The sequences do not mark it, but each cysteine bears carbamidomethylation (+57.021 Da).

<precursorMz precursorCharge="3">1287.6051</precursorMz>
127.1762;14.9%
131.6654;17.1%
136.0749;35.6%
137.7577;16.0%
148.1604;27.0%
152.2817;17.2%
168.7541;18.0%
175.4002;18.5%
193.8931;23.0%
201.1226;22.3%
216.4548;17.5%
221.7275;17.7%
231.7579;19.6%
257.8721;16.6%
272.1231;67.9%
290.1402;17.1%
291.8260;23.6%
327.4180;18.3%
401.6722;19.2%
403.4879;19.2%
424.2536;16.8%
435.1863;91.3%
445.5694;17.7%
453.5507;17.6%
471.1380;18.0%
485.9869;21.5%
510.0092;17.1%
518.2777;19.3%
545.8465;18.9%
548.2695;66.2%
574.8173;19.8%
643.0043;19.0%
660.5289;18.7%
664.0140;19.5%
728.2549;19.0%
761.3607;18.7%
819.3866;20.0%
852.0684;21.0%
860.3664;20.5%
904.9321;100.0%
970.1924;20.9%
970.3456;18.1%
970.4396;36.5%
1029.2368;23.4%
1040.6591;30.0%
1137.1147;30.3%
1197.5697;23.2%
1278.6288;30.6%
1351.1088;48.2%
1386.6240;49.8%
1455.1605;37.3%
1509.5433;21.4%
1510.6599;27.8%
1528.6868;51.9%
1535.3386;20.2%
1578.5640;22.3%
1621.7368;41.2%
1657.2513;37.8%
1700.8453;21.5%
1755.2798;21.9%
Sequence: [+43.0058]-DLYLASVFHATAFELDTDGNPFDQDIYGREELR
Chance of being right: 0.90
Chemical formula: C172H250N44O58
Precursor mass error: -0.8 ppm
Intensity explained: 42%
From protein: Serpin H1 (SERPINH1, P50454)
Position in protein: 345-377
Species: Homo sapiens
Measured neutral mass: 3859.793 Da
Assignments:
127.1762;14.9% unassigned
131.6654;17.1% unassigned
136.0749;35.6% imm Y
137.7577;16.0% unassigned
148.1604;27.0% unassigned
152.2817;17.2% unassigned
168.7541;18.0% unassigned
175.4002;18.5% unassigned
193.8931;23.0% unassigned
201.1226;22.3% unassigned
216.4548;17.5% unassigned
221.7275;17.7% unassigned
231.7579;19.6% unassigned
257.8721;16.6% unassigned
272.1231;67.9% b2
290.1402;17.1% unassigned
291.8260;23.6% unassigned
327.4180;18.3% unassigned
401.6722;19.2% unassigned
403.4879;19.2% unassigned
424.2536;16.8% unassigned
435.1863;91.3% b3
445.5694;17.7% unassigned
453.5507;17.6% unassigned
471.1380;18.0% unassigned
485.9869;21.5% unassigned
510.0092;17.1% unassigned
518.2777;19.3% y8^2
545.8465;18.9% unassigned
548.2695;66.2% b4
574.8173;19.8% unassigned
643.0043;19.0% unassigned
660.5289;18.7% unassigned
664.0140;19.5% unassigned
728.2549;19.0% unassigned
761.3607;18.7% unassigned
819.3866;20.0% y13^2
852.0684;21.0% unassigned
860.3664;20.5% unassigned
904.9321;100.0% y15^2
970.1924;20.9% unassigned
970.3456;18.1% unassigned
970.4396;36.5% unassigned
1029.2368;23.4% unassigned
1040.6591;30.0% unassigned
1137.1147;30.3% unassigned
1197.5697;23.2% unassigned
1278.6288;30.6% y10
1351.1088;48.2% y23^2
1386.6240;49.8% y24^2
1455.1605;37.3% y25^2
1509.5433;21.4% unassigned
1510.6599;27.8% unassigned
1528.6868;51.9% y26^2
1535.3386;20.2% unassigned
1578.5640;22.3% unassigned
1621.7368;41.2% y28^2
1657.2513;37.8% y29^2
1700.8453;21.5% unassigned
1755.2798;21.9% unassigned

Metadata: Biological source: Homo sapiens. Sample details: clinical group: histologically normal; time: fetal; material: testis; extract: basic reversed-phase peptide fractionation; method: basic reversed-phase fractionation, LTQ Orbitrap Elite; fraction: 25. The peptides result from digestion with trypsin. Tandem mass spectra were obtained by HCD.